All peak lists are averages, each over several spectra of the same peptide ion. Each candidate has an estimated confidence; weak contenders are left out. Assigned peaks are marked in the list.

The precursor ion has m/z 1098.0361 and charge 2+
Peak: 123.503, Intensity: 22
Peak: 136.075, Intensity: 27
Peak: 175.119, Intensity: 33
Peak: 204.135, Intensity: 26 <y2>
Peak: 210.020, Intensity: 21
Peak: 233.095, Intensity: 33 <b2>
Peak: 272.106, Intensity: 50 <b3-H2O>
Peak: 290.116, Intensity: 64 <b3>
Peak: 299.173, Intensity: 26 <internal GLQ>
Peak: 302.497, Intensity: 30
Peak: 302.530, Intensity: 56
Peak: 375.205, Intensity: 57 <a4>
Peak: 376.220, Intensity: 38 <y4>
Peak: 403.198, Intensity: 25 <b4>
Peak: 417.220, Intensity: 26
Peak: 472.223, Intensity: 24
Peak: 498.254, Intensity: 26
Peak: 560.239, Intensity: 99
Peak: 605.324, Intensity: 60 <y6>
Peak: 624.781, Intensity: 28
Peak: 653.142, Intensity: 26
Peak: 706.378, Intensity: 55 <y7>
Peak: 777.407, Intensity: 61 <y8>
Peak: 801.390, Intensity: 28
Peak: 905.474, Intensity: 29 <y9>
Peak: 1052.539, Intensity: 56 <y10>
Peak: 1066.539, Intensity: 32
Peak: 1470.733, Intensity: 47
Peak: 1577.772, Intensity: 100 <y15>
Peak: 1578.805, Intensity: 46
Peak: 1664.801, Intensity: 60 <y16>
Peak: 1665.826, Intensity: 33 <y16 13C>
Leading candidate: MTGLQSPEEGLFQATTQTAGK
Estimated probability: 99%
Runners-up: none close
Modifications: none
Explained intensity: 58%
Cleavages seen: 12 of 20

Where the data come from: The sample originates from Escherichia coli. Ion dissociation was performed by HCD.